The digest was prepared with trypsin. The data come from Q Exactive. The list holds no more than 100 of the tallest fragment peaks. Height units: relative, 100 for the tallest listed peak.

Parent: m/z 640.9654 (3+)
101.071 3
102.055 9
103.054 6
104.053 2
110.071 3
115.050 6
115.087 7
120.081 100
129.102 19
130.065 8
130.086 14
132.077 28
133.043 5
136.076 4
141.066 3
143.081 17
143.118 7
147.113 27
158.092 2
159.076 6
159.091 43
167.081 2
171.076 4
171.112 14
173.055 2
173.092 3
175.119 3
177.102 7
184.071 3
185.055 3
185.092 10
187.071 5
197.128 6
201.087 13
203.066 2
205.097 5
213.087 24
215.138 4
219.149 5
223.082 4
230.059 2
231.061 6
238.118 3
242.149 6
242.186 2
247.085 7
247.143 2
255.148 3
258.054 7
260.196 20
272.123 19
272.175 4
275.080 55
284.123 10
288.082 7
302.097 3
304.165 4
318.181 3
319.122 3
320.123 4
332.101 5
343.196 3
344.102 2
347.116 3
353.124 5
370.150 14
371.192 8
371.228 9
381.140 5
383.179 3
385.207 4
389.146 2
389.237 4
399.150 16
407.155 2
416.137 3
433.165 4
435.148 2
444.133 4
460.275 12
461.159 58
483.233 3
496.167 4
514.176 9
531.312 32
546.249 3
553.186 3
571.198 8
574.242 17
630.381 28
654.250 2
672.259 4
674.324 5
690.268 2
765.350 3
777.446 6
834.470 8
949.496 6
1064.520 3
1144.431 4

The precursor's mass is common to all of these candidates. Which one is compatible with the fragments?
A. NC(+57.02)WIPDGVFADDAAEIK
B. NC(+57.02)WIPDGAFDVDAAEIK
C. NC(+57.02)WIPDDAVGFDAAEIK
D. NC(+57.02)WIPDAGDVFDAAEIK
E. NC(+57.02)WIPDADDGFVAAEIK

E fits best.

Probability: 0.99
Annotated peaks: 102.055 -> imm(E) | 115.087 -> AA-CO internal | 120.081 -> imm(F) | 129.102 -> y1-H2O | 130.086 -> y1-NH3 | 133.043 -> imm(C(cam)) | 143.081 -> AA internal | 143.118 -> VA-CO internal | 147.113 -> y1 | 159.076 -> DA-CO internal | 159.091 -> imm(W) | 171.112 -> VA internal | 173.055 -> DG internal | 173.092 -> AE-CO internal | 177.102 -> GF-CO internal | 185.092 -> PD-CO internal | 187.071 -> DA internal | 201.087 -> AE internal | 203.066 -> DD-CO internal | 205.097 -> GF internal | 213.087 -> PD internal | 219.149 -> FV-CO internal | 231.061 -> DD internal | 242.149 -> VAA internal | 242.186 -> y2-H2O | 247.085 -> a2 | 247.143 -> FV internal | 258.054 -> b2-NH3 | 260.196 -> y2 | 272.123 -> AAE internal | 275.080 -> b2 | 284.123 -> PDA internal | 288.082 -> DDG internal | 302.097 -> DAD internal | 304.165 -> GFV internal | 318.181 -> FVA internal | 319.122 -> C(+57.02)W-CO internal | 320.123 -> DGF internal | 347.116 -> C(+57.02)W internal | 371.192 -> VAAE internal | 371.228 -> y3-H2O | 385.207 -> AAEI internal | 389.237 -> y3 | 399.150 -> PDAD internal | 433.165 -> a3 | 435.148 -> DDGF internal | 444.133 -> b3-NH3 | 460.275 -> y4 | 461.159 -> b3 | 514.176 -> PDADD internal | 531.312 -> y5 | 546.249 -> a4 | 571.198 -> PDADDG internal | 574.242 -> b4 | 630.381 -> y6 | 674.324 -> y13^2+ | 777.446 -> y7 | 834.470 -> y8 | 949.496 -> y9 | 1064.520 -> y10 | 1144.431 -> b10